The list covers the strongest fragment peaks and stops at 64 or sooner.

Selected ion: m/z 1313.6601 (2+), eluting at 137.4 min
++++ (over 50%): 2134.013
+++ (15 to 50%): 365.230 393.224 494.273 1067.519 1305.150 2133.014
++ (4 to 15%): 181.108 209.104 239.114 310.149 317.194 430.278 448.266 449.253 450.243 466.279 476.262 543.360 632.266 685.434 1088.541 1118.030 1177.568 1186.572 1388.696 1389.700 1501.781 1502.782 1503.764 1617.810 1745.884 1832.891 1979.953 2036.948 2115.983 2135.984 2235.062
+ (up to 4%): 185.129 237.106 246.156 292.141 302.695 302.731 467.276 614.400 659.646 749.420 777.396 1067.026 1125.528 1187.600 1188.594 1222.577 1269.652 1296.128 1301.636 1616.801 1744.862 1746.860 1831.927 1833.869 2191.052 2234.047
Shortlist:
* LAAHTPGFSGADISNVC[Carbamidomethyl]NEAALIAAR: 99%
Monoisotopic mass: 2625.2969 Da
Matched intensity: 51%
Source protein: AFG3-like protein spg-7 (spg-7, Q9N3T5)
Position in protein: 494-519
Organism: Caenorhabditis elegans
Observed mass: 2625.306 Da
Order not fixed by the main ion series: L1-A2, A3-H4, P6-F8, G10-A11, S14-N15, C17-E19, A25-R26
Peak labels: {"494.273": "b5", "1305.150": "precursor-17(2+)", "2133.014": "y21", "393.224": "b4", "365.230": "a4", "476.262": "b5-18", "1502.782": "y14 isotope", "466.279": "a5", "1501.781": "y14", "317.194": "y3", "310.149": "int. AHT", "1389.700": "y13 isotope", "1388.696": "y13", "430.278": "y4", "1177.568": "y23-17(2+)", "2115.983": "y21-17", "1088.541": "y10", "685.434": "y7", "543.360": "y5", "1188.594": "y11 isotope", "1067.026": "y21(2+)", "246.156": "y2", "1125.528": "b12", "1831.927": "y18", "185.129": "b2", "292.141": "int. AHT-18", "777.396": "b8-18", "1616.801": "y15", "1187.600": "y11", "614.400": "y6", "1744.862": "y17"}

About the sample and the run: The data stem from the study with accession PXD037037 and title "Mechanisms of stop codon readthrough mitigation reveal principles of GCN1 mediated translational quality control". Organisms in this study: Caenorhabditis elegans and Homo sapiens. The sample was digested using trypsin. Instrument: Q Exactive HF (fragmentation by HCD).